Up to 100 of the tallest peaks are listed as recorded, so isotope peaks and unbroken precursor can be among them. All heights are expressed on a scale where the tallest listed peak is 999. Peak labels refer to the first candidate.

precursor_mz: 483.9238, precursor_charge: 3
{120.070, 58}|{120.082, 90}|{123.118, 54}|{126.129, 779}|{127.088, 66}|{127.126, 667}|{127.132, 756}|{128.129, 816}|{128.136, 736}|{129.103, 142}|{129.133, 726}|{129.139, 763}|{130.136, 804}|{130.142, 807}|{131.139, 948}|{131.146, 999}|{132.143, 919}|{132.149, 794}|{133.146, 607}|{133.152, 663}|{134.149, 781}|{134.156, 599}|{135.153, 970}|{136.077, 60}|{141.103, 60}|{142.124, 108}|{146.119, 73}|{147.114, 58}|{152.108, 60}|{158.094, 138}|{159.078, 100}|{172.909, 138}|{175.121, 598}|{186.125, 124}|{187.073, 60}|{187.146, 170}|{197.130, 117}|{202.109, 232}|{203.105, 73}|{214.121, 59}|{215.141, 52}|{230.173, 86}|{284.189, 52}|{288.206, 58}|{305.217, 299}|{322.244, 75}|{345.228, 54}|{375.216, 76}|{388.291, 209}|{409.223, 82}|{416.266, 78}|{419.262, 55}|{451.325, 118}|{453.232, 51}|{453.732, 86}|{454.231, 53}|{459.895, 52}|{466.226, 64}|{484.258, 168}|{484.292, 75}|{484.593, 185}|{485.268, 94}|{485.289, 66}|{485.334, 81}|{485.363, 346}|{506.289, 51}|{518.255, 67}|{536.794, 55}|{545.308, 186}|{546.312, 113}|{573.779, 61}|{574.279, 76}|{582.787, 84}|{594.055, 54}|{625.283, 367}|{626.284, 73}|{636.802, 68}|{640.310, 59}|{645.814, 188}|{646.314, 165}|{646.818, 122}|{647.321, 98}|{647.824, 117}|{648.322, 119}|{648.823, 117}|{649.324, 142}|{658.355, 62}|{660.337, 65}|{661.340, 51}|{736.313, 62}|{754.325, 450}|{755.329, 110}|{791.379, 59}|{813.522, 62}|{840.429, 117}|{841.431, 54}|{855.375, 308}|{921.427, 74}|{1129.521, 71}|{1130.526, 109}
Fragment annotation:
175.121	y1
288.206	y2
416.266	y3
545.308	y4
453.232	b5++
158.094	y1-NH3
305.217	whole tag
126.129	tag reporter
127.126	tag reporter
127.132	tag reporter
128.129	tag reporter
128.136	tag reporter
129.133	tag reporter
129.139	tag reporter
130.136	tag reporter
130.142	tag reporter
131.139	tag reporter
131.146	tag reporter
132.143	tag reporter
132.149	tag reporter
133.146	tag reporter
133.152	tag reporter
134.149	tag reporter
134.156	tag reporter
135.153	tag reporter
546.312	y4 isotope
Rank 1: [+304.2071]-HSM[+15.9949]QTEQIR (prob. 0.90)
Calculated monoisotopic mass: 1448.7367 Da; Error: +8.9 ppm; Matched intensity: 67%; Bond coverage: 4 of 8; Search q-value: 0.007; Protein match: Ankyrin repeat domain 34A (Ankrd34a, B2RW11); Protein positions: 471-479; Stretches of unproven order: H1-T5

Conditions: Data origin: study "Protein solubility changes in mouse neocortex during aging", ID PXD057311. Source organism: Mus musculus. Sample details: run type: fraction series; material: neocortex; fraction: basic pH fraction 30. The peptides come from proteins digested with trypsin. Fragment spectra were generated by HCD and measured on Orbitrap Exploris 480.